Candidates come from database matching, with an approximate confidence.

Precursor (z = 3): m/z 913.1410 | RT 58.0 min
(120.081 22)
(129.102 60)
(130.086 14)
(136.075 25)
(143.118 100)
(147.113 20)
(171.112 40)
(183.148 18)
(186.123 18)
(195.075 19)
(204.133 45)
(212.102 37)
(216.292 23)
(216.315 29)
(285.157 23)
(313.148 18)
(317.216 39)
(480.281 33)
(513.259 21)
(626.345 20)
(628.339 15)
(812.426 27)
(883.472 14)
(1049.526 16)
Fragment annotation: y(1) +K at 147.113, y(2) +G at 204.133, y(3) +L at 317.216, y(4) +Y at 480.281, y(7) +ANF at 812.426, y(8) +A at 883.472, b(2) +AV at 171.112, b(3) +N at 285.157, y(1)-18 at 129.102, y(1)-17 at 130.086, y(2)-18 at 186.123, a(2) at 143.118, int NP at 212.102, int PNT at 313.148, int PNTSLI at 626.345, immonium F at 120.081, immonium Y at 136.075
Possible identities: {"AVNPNTSLIKIDGVDSTEAANFYLGK": "fairly confident, 90%"}
Modifications: none
Matched intensity: 80%
Bonds covered: 8 of 25
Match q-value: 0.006
Observed mass: 2736.401 Da

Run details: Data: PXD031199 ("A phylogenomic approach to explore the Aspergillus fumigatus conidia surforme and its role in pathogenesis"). Recorded for this sample: material: conidial surface peptides (trypsin shaving); medium: potato dextrose agar. Protein digestion was performed with trypsin. MS used: Q Exactive HF.